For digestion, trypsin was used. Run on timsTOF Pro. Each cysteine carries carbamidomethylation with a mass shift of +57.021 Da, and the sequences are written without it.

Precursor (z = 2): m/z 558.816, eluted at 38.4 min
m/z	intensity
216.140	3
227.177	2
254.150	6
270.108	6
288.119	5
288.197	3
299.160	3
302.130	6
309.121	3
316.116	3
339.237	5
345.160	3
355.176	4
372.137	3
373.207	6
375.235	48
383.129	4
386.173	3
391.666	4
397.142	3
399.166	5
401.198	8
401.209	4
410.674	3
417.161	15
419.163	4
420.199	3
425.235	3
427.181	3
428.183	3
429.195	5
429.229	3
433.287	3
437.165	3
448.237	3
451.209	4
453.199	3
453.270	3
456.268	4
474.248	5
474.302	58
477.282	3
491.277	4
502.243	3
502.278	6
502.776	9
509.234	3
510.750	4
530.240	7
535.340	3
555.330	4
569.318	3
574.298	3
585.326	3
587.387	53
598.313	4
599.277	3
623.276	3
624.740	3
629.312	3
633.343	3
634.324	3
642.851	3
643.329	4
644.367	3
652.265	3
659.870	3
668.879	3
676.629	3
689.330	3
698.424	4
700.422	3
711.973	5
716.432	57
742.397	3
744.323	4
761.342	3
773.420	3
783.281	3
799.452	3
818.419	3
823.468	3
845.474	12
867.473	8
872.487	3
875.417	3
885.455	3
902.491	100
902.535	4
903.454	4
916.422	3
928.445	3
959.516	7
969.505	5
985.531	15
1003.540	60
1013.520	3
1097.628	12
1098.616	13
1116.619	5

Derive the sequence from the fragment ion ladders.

A neutral mass of 1115.617 Da follows from the precursor at m/z 558.816 with charge 2+.

The y-ion series, read from the C-terminus, with a start of 19.018 (water plus a proton):
y 375.235: +356.217 = a gap (residues unknown)
y 474.302: +99.067 = V
y 587.387: +113.085 = L/I
y 716.432: +129.045 = E
y 845.474: +129.042 = E
y 902.491: +57.017 = G
y 1003.540: +101.049 = T
The last y ion falls 113.08 short of MH+, which corresponds to L/I

b-ion series, N-terminus onward, starting at 1.007 (a proton):
b 401.198: +400.191 = a gap (residues unknown)
b 530.240: +129.042 = E
b 643.329: +113.089 = L/I
b 742.397: +99.068 = V
From the last b ion up to MH+ less water: 356.22 = a gap (residues unknown)

Reading, N- to C-terminus: LTGEELV[gap 356.217] (unresolved stretches are given as masses). L = Leu or Ile.

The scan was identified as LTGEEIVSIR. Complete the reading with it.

- SIR: calculated 356.217, observed 356.217
Calculated mass 1115.619 Da; observed 1115.617 Da.

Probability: 99%
Matched peaks: b3-18 (254.150) | internal TGE-18 (270.108) | internal TGE (288.119) | internal GEE (316.116) | a4 (373.207) | y3 (375.235) | b4 (401.198) | internal TGEE (417.161) | internal GEEI (429.195) | y4 (474.302) | y9^2 (502.278) | b5 (530.240) | y5 (587.387) | b6 (643.329) | y6-18 (698.424) | y6 (716.432) | b7 (742.397) | y7 (845.474) | y8-17 (885.455) | y8 (902.491) | y9-18 (985.531) | y9 (1003.540) | precursor (1116.619)